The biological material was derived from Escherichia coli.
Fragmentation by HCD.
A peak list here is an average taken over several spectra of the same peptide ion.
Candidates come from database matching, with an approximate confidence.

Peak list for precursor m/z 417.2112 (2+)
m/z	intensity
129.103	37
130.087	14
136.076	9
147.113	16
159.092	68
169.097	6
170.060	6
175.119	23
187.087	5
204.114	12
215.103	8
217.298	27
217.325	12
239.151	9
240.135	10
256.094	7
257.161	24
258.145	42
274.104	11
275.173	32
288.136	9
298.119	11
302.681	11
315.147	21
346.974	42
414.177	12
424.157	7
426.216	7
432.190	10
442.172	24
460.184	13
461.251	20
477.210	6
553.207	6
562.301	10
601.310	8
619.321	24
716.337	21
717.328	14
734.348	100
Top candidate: VN[Deamidated]GTWQK, 99%
PTMs: deamidation on N2; Bond coverage: 6 of 6
Ion assignments: 129.103 -> y1-H2O, 130.087 -> y1-NH3, 147.113 -> y1, 159.092 -> immonium W, 215.103 -> b2, 256.094 -> N[Deamidated]GT-H2O internal, 257.161 -> y2-H2O, 258.145 -> y2-NH3, 274.104 -> N[Deamidated]GT internal, 275.173 -> y2, 288.136 -> TW internal, 315.147 -> WQ internal, 460.184 -> N[Deamidated]GTW internal, 461.251 -> y3, 562.301 -> y4, 601.310 -> y5-H2O, 619.321 -> y5, 716.337 -> y6-H2O, 717.328 -> y6-NH3, 734.348 -> y6